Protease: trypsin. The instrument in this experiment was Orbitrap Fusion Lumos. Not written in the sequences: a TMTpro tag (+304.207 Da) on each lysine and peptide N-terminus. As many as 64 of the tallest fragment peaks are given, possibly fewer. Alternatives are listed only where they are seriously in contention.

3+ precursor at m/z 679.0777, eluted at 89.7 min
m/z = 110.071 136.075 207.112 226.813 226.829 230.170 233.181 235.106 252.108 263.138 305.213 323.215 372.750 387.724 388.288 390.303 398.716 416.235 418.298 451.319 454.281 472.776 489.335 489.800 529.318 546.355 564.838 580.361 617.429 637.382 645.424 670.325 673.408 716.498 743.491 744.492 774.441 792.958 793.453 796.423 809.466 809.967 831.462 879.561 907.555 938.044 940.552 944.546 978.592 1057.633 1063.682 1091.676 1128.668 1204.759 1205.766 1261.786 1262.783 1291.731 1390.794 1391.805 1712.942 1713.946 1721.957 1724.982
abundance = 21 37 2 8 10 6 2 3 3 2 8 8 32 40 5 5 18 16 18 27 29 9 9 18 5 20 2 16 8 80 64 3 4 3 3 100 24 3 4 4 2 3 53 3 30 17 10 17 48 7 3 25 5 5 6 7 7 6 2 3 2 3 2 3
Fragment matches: y1+ 451.32, y2+ 580.36, y3+ 637.38, y4+ 774.44, y4++ 387.72, y5+ 831.46, y5++ 416.24, y6+ 944.55, y6++ 472.78, y7+ 1057.63, y7++ 529.32, y8+ 1128.67, y8++ 564.84, y9+ 1291.73, y10+ 1390.79, y13++ 809.47, b1+ 418.30, b2+ 489.34, b3+ 546.36, b4+ 645.42, b5+ 744.49, b6+ 907.56, b7+ 978.59, b8+ 1091.68, b9+ 1204.76, b10+ 1261.79, b13++ 792.96, a1+ 390.30, a4+ 617.43, a5+ 716.50, a6+ 879.56, a8+ 1063.68, parent-NH3+++ 673.41, internal-YA-CO 207.11, internal-YA 235.11, internal-GHG 252.11, internal-VY 263.14, imm(H) 110.07, imm(Y) 136.08, tag ion 305.21, b13++ M+1 793.45, y13++ M+1 809.97, b9+ M+1 1205.77, b10+ M+1 1262.78, y10+ M+1 1391.81
ID: LAGVVYALIGHGEK
Estimated probability: 70%
Alternative assignments: LAGVVYALLGHGEK (confidence 30%)
Mass alone cannot separate the I and L versions.
Precursor neutral mass: 2034.211 Da